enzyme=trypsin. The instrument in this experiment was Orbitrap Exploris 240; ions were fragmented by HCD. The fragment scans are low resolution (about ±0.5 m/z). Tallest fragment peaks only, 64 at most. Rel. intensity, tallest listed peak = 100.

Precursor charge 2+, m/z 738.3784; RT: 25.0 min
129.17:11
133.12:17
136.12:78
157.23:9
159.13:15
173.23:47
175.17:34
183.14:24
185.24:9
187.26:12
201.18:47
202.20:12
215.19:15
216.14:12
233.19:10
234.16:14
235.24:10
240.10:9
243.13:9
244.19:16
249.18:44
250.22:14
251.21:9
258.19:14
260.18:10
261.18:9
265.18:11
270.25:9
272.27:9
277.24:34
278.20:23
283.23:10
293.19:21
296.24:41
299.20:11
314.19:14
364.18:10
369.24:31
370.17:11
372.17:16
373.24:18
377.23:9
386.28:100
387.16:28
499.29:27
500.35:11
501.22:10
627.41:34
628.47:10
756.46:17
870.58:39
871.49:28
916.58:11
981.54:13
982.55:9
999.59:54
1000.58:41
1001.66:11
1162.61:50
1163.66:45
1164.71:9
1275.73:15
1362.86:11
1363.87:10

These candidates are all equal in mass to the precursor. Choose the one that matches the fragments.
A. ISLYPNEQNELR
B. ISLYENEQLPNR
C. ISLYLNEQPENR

Option B. b and y ion matches: 8 for A, 12 for B and 9 for C.

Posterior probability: 0.99
Interpreted peaks: 175.17 y1, 386.28 y3, 499.29 y4, 627.41 y5, 756.46 y6, 870.58 y7, 999.59 y8, 1162.61 y9, 1275.73 y10, 1362.86 y11, 201.18 b2, 314.19 b3, 157.23 y1-18, 272.27 y2-17, 369.24 y3-17, 981.54 y8-18, 183.14 b2-18, 296.24 b3-18, 173.23 a2, 136.12 imm. Y, 387.16 y3 iso1, 500.35 y4 iso1, 628.47 y5 iso1, 871.49 y7 iso1, 1000.58 y8 iso1, 1163.66 y9 iso1, 1363.87 y11 iso1